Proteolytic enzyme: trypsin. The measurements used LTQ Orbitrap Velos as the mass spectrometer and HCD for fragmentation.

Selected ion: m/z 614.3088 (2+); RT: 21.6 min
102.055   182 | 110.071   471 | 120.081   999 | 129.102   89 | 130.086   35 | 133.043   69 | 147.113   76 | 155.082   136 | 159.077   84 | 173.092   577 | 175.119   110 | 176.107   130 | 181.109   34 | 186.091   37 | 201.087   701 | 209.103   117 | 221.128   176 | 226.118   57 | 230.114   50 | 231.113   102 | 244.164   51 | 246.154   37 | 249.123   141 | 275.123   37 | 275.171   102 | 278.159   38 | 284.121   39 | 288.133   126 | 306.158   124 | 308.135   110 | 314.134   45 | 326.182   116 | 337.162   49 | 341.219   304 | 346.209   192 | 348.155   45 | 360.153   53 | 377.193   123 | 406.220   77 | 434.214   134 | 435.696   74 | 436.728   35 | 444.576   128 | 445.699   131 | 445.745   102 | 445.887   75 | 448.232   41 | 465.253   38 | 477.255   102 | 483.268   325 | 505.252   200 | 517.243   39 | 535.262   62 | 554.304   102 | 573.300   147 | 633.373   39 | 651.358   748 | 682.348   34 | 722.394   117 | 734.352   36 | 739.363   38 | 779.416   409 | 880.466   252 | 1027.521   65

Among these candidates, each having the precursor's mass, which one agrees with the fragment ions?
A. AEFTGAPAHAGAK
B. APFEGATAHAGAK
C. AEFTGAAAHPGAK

A fits best. Count of matched b and y ions: 12 for A, 5 for B and 10 for C.

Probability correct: 99%
Assignments: immonium F at 120.081, y7 at 651.358, b2 at 201.087, a2 at 173.092, immonium H at 110.071, y9 at 779.416, y5 at 483.268, y10 at 880.466, PAHAGA internal at 505.252, y4 at 346.209, immonium E at 102.055, FT-CO internal at 221.128, FT internal at 249.123, PAHAG internal at 434.214, PAH internal at 306.158, APAH internal at 377.193, AH internal at 209.103, y8 at 722.394, y7^2+ at 326.182, y6 at 554.304, y3 at 275.171, FT-H2O internal at 231.113, y1-H2O at 129.102, TG internal at 159.077, y1 at 147.113, GAP internal at 226.118, TGA internal at 230.114, AHAG internal at 337.162, b3 at 348.155, y1-NH3 at 130.086, AH-CO internal at 181.109